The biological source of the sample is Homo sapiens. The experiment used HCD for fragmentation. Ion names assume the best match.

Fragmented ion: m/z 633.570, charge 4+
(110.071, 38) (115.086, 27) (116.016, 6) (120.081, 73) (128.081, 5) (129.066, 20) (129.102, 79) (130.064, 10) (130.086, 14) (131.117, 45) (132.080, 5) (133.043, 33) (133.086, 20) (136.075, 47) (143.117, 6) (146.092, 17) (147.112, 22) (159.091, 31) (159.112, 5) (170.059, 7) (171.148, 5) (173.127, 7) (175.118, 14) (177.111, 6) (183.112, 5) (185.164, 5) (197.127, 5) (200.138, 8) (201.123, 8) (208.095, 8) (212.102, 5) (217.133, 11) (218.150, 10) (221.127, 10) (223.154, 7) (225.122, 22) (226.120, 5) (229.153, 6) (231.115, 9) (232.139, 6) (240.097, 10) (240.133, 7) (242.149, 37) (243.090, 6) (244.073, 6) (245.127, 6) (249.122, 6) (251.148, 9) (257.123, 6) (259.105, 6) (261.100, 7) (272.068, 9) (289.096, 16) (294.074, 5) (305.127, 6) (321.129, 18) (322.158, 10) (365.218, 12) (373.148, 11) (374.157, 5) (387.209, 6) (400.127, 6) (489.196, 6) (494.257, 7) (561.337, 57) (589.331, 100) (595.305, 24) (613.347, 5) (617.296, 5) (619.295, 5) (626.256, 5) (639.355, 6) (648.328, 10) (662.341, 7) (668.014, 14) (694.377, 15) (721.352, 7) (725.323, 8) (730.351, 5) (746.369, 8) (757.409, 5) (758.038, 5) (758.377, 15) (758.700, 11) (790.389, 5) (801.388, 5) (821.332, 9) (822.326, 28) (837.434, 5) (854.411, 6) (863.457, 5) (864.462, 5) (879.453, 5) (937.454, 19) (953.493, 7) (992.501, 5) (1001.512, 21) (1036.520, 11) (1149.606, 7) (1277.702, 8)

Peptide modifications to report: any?
Yes, the following: carbamidomethylation on C4.

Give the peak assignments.
147.112,y1 +K
218.150,y2 +A
365.218,y3 +F
183.112,y3++
494.257,y4 +E
595.305,y5 +T
694.377,y6 +V
937.454,y8 +NE
1036.520,y9 +V
1149.606,y10 +L
1277.702,y11 +K
639.355,y11++
757.409,y13++ +HV
879.453,y15++ +ED
1001.512,y17++ +PF
668.014,y17+++
721.352,y18+++ +C[Carbamidomethyl]
242.149,b2 +LQ
129.102,y1-H2O
130.086,y1-NH3
200.138,y2-H2O
201.123,y2-NH3
992.501,y17-H2O++
225.122,b2-NH3
489.196,PFED internal
626.256,PFEDH internal
725.323,PFEDHV internal
110.071,Imm-H
120.081,Imm-F
133.043,Imm-C(cam)

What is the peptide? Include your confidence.
LQQC[Carbamidomethyl]PFEDHVKLVNEVTEFAK (confidence 99%)

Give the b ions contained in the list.
b2.

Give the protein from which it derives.
Albumin (ALB, P02768), residues 55 to 75.

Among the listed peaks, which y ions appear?
y1, y2, y3, y4, y5, y6, y8, y9, y10, y11, y13, y15, y17 and y18.

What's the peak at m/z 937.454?
m/z 937.454 is y8: the last 8 residues (NEVTEFAK), charge 1+.